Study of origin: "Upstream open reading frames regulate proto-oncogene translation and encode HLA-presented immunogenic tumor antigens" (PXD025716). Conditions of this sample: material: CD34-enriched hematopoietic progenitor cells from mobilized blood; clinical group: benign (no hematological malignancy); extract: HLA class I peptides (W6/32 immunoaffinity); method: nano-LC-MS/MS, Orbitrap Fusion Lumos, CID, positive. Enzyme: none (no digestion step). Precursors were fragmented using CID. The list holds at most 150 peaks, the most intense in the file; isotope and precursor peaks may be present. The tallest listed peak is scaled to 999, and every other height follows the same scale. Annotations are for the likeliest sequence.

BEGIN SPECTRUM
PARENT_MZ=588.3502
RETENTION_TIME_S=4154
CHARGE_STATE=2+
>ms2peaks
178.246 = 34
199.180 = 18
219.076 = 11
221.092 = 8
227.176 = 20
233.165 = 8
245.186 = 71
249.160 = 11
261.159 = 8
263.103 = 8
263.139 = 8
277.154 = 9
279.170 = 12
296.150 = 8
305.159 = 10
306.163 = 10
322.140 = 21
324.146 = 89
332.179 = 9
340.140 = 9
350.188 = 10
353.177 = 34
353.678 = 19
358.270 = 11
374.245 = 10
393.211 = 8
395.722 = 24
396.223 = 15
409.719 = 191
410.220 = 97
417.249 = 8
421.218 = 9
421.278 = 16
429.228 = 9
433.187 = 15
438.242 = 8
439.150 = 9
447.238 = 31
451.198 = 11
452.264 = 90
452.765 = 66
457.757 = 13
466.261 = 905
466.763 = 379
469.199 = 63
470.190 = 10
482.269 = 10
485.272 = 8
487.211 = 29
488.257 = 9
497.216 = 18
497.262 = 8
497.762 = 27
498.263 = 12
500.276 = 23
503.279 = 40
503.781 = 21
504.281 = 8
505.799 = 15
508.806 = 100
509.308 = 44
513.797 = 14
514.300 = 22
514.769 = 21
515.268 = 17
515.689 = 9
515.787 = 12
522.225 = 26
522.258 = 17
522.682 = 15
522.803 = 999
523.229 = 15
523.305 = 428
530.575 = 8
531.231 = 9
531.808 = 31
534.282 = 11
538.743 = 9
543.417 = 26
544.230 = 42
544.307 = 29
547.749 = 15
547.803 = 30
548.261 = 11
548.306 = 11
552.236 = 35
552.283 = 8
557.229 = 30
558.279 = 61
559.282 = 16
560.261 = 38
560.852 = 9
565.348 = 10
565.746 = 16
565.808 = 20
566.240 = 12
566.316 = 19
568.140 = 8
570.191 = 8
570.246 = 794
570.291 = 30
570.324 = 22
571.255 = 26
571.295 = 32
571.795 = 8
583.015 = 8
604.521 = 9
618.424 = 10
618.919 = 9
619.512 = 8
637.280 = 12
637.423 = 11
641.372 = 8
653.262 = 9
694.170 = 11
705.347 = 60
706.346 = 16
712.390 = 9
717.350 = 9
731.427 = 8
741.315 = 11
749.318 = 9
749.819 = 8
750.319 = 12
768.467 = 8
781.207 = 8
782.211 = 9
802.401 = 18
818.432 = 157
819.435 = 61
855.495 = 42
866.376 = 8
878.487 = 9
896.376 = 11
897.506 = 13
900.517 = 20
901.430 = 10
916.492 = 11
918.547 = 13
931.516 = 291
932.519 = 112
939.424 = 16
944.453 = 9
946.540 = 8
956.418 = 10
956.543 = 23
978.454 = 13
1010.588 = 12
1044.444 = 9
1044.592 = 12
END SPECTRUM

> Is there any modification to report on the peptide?
None to report.

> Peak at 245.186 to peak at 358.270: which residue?
Measured gap 113.084 versus residue mass 113.084: a match to leucine or isoleucine (L/I).

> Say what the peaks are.
245.186 = y2+; 358.270 = y3+; 618.424 = y5+; 918.547 = y7+; 421.218 = b3+; 558.279 = b4+; 705.347 = b5+; 353.177 = b5++; 818.432 = b6+; 409.719 = b6++; 931.516 = b7+; 466.261 = b7++; 1044.592 = b8+; 522.803 = b8++; 227.176 = y2-H2O+; 513.797 = b8-H2O++; 233.165 = int FL-CO; 261.159 = int FL; 374.245 = int FLI; 353.678 = b5++ isotope; 410.220 = b6++ isotope; 466.763 = b7++ isotope; 523.305 = b8++ isotope; 559.282 = b4+ isotope; 706.346 = b5+ isotope; 819.435 = b6+ isotope; 932.519 = b7+ isotope

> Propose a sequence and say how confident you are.
TRYHFLILL
Estimated probability: 99%
Alternatives: none close

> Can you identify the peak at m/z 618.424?
m/z 618.424 corresponds to y5+, i.e. the last 5 residues (FLILL), charge 1+.

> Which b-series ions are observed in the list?
b3, b4, b5, b6, b7 and b8.

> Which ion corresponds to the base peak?
Peak at m/z 522.803, assigned b8++: the first 8 residues (TRYHFLIL), charge 2+.

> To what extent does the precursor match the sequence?
Calc. m/z 588.3504, error -0.4 ppm.